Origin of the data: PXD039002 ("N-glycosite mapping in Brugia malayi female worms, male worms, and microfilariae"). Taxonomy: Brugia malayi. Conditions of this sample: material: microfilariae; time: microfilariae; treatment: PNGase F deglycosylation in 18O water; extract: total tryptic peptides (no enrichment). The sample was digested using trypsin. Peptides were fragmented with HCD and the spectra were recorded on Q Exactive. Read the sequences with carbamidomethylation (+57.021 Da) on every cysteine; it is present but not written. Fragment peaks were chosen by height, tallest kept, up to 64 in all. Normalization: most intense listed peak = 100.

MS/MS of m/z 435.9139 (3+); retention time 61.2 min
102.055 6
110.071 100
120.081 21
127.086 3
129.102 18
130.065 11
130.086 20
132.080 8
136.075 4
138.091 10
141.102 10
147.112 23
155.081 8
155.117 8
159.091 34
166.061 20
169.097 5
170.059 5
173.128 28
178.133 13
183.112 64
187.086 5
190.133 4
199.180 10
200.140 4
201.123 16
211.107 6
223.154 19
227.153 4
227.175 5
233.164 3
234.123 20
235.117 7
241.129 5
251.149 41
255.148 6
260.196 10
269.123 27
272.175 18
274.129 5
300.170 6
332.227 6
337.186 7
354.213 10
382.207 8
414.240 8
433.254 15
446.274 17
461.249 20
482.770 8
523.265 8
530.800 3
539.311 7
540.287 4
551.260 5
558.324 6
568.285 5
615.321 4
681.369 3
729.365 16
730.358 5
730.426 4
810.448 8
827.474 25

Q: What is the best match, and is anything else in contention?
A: EVLHPGNIWIK
Reliability: 0.99

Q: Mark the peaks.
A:
y1 147.112
y2 260.196
y3 446.274
y6 730.426
y7 827.474
y7++ 414.240
y8++ 482.770
y9++ 539.311
y1-H2O 129.102
y1-NH3 130.086
y7-NH3 810.448
y9-NH3++ 530.800
b2-H2O 211.107
b4-H2O 461.249
b6-H2O 615.321
b7-H2O 729.365
a1 102.055
a2 201.123
int(PG-CO) 127.086
int(PG) 155.081
int(LH-CO) 223.154
int(HP) 235.117
int(LH) 251.149
int(PGN) 269.123
int(IW-CO) 272.175
int(IW) 300.170
int(PGNI) 382.207
int(PGNIW) 568.285
int(PGNIWI) 681.369
Imm-H 110.071
Imm-W 159.091

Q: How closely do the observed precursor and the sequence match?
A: That is an error of -3.2 ppm, since the calculated m/z is 435.9153.

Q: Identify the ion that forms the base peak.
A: m/z 110.071 = Imm-H; the immonium ion of histidine.

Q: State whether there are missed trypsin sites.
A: None present.

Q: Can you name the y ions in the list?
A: y1, y2, y3, y6, y7, y8 and y9.